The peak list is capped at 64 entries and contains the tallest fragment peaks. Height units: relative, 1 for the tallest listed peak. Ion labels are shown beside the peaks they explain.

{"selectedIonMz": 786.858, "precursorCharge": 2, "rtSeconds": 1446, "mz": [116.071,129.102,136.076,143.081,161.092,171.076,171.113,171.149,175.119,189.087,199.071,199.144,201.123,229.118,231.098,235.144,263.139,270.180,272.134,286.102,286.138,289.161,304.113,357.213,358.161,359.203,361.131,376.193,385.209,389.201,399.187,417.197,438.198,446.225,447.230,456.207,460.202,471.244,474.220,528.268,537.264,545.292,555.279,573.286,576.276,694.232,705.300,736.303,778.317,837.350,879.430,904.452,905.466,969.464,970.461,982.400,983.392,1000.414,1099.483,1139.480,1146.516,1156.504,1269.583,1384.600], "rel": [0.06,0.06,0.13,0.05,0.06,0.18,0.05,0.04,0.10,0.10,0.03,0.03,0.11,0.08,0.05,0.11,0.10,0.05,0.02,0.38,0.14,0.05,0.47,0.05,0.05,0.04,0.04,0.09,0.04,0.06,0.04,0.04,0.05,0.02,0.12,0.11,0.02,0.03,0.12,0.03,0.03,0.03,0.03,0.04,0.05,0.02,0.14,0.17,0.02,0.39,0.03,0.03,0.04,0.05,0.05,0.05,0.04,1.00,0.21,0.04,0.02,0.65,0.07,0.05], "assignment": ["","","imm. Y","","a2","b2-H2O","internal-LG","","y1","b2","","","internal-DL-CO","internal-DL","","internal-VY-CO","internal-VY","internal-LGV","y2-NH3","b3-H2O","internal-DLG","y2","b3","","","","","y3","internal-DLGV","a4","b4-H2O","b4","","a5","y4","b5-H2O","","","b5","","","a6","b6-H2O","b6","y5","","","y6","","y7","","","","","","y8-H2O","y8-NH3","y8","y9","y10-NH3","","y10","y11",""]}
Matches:
* STDLGVYTC[+57.0215]EASNR: 90%
Mods: carbamidomethylation on C9
Theoretical neutral mass: 1571.6886 Da
Bond coverage: 12 of 13
Precursor neutral mass: 1571.701 Da
Residues whose order the peaks leave open: S1-T2

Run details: Origin (species): Homo sapiens. Recorded for this sample: material: urine; clinical group: healthy; extract: protein fraction (ultrafiltration retentate, digested); fraction: fraction 3-5; method: LC-MS/MS, Q Exactive. How were the ions fragmented? By HCD.